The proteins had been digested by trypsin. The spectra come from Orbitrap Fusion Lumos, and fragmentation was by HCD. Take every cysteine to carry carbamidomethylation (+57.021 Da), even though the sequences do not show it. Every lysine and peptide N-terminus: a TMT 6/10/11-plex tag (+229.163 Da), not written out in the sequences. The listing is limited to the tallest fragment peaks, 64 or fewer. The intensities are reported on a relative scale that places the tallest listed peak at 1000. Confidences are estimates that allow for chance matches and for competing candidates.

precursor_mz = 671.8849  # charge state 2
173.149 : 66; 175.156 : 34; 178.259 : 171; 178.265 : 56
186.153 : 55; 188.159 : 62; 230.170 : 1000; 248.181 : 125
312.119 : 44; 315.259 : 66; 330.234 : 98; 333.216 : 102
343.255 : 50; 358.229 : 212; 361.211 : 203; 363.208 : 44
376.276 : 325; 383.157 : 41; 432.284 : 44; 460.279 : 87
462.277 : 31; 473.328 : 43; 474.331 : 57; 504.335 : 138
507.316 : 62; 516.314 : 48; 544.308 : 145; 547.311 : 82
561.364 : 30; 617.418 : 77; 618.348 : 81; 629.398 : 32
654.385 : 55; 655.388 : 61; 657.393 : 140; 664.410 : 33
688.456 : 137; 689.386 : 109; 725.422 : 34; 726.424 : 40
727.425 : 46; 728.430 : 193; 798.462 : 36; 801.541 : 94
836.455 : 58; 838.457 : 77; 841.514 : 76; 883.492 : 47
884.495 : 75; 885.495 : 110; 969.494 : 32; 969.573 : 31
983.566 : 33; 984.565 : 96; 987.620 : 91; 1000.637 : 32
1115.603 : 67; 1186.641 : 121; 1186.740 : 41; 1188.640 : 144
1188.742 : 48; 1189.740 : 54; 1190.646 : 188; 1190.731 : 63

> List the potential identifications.
MVSAAFMK
How sure: secure, 99%
Other candidates: none in contention

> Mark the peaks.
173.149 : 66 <?>; 175.156 : 34 <?>; 178.259 : 171 <?>; 178.265 : 56 <?>
186.153 : 55 <?>; 188.159 : 62 <?>; 230.170 : 1000 <intact tag>; 248.181 : 125 <?>
312.119 : 44 <?>; 315.259 : 66 <?>; 330.234 : 98 <?>; 333.216 : 102 <a1>
343.255 : 50 <?>; 358.229 : 212 <?>; 361.211 : 203 <b1>; 363.208 : 44 <?>
376.276 : 325 <y1>; 383.157 : 41 <?>; 432.284 : 44 <a2>; 460.279 : 87 <b2>
462.277 : 31 <?>; 473.328 : 43 <?>; 474.331 : 57 <?>; 504.335 : 138 <?>
507.316 : 62 <y2>; 516.314 : 48 <?>; 544.308 : 145 <?>; 547.311 : 82 <b3>
561.364 : 30 <?>; 617.418 : 77 <?>; 618.348 : 81 <b4>; 629.398 : 32 <?>
654.385 : 55 <y3>; 655.388 : 61 <?>; 657.393 : 140 <?>; 664.410 : 33 <?>
688.456 : 137 <?>; 689.386 : 109 <b5>; 725.422 : 34 <y4>; 726.424 : 40 <?>
727.425 : 46 <?>; 728.430 : 193 <?>; 798.462 : 36 <?>; 801.541 : 94 <?>
836.455 : 58 <b6>; 838.457 : 77 <?>; 841.514 : 76 <?>; 883.492 : 47 <y6>
884.495 : 75 <?>; 885.495 : 110 <?>; 969.494 : 32 <?>; 969.573 : 31 <?>
983.566 : 33 <?>; 984.565 : 96 <?>; 987.620 : 91 <?>; 1000.637 : 32 <?>
1115.603 : 67 <?>; 1186.641 : 121 <?>; 1186.740 : 41 <?>; 1188.640 : 144 <?>
1188.742 : 48 <?>; 1189.740 : 54 <?>; 1190.646 : 188 <?>; 1190.731 : 63 <?>

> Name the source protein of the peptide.
DNA replication licensing factor MCM3 (Mcm3, A0A8C2LRD7), residues 562 to 569 (other genes whose proteins hold it: 1).